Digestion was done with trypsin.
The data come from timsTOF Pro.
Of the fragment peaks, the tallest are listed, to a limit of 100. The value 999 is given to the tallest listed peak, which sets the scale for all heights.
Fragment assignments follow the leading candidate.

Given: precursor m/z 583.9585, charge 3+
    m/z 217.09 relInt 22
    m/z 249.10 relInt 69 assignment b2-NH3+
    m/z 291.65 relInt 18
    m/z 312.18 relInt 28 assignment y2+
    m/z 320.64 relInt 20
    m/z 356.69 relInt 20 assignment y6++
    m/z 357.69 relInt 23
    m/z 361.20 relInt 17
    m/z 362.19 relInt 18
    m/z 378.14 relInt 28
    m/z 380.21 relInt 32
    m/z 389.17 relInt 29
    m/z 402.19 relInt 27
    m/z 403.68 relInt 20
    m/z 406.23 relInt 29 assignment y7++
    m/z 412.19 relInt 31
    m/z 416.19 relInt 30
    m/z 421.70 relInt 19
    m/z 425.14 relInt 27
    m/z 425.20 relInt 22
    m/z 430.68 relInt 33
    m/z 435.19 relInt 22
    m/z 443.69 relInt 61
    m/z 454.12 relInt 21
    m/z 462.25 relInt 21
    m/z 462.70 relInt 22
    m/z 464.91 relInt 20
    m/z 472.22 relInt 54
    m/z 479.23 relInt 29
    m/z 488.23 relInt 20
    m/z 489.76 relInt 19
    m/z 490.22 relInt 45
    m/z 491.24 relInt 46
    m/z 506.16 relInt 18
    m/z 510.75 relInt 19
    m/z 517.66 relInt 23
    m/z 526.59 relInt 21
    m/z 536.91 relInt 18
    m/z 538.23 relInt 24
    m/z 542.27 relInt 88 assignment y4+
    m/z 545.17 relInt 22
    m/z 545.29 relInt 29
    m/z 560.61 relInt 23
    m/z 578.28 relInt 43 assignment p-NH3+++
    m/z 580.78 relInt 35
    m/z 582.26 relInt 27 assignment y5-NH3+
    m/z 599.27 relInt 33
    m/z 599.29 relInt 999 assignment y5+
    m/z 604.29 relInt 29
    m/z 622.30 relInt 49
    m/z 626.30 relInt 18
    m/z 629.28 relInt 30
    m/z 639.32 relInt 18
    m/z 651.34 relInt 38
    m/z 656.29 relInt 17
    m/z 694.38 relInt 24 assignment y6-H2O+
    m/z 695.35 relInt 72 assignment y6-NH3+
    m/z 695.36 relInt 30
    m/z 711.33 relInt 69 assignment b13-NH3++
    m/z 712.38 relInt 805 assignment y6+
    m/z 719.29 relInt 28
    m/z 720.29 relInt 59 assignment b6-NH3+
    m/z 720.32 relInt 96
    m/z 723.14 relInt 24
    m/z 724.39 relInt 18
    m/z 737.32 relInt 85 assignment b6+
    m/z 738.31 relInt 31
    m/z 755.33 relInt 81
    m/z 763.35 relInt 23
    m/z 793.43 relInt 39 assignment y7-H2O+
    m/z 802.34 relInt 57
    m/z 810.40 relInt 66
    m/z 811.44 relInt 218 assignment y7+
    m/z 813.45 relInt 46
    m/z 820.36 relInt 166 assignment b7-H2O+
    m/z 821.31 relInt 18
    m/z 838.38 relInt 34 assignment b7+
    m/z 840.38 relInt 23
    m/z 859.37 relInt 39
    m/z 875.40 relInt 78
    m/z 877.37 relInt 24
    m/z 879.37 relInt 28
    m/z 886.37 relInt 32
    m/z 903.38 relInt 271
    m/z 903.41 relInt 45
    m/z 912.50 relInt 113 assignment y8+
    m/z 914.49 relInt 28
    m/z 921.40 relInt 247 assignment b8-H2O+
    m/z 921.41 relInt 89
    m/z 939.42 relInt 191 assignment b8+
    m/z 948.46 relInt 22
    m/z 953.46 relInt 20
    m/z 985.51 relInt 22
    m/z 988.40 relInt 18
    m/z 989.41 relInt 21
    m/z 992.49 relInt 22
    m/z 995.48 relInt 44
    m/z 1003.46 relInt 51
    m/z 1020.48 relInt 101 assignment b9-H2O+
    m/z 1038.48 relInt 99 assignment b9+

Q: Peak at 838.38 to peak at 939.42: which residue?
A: The gap equals 101.04 and corresponds to threonine (T), which has a residue mass of 101.05.

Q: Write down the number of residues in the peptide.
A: 15 amino acid residues.

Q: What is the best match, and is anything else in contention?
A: QHVENETTVIGTEHR
Confidence: secure

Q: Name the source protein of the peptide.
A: PIPK domain-containing protein (EDS130_LOCUS3378, A0A813QSF4, Adineta ricciae), residues 66 to 80 (other genes whose proteins hold it: 1).

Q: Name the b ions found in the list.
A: b6, b7, b8 and b9.